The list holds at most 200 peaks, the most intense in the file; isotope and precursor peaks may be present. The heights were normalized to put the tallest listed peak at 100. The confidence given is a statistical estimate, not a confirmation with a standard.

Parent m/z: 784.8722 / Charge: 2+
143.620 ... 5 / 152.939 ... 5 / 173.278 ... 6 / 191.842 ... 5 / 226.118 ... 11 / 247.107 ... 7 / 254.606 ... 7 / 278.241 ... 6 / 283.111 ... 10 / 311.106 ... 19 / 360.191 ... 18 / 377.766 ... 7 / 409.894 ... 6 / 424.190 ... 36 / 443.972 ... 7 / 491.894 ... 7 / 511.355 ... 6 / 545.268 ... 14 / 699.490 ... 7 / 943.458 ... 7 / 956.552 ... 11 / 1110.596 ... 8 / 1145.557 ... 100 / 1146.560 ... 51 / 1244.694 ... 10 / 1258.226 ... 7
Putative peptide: M(+15.99)YIPFENLPGESR
Confidence: very likely
Also possible: none close
Modified residues: oxidation on M1
Calculated monoisotopic mass: 1567.7341 Da
Bond coverage: 3 of 12
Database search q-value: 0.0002
Organism: Flavobacterium johnsoniae
Measured neutral mass: 1567.730 Da
Order taken from the database: M1-Y2, P4-L8, P9-R13
Annotation:
mz,ion
247.107,b2-CH4SO
283.111,a2
311.106,b2
360.191,b3-CH4SO
424.190,b3
545.268,y5
1145.557,y10
1146.560,y10 iso1

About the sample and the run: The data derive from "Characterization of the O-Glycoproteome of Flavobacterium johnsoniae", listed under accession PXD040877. The specimen is from Flavobacterium johnsoniae UW101. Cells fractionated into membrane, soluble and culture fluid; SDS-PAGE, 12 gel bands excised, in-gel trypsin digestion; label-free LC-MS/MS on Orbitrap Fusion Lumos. Sample details: strain: UW101; extract: SDS-PAGE gel bands, trypsin digest. Proteolytic enzyme: trypsin. Instrument | Orbitrap Fusion Lumos.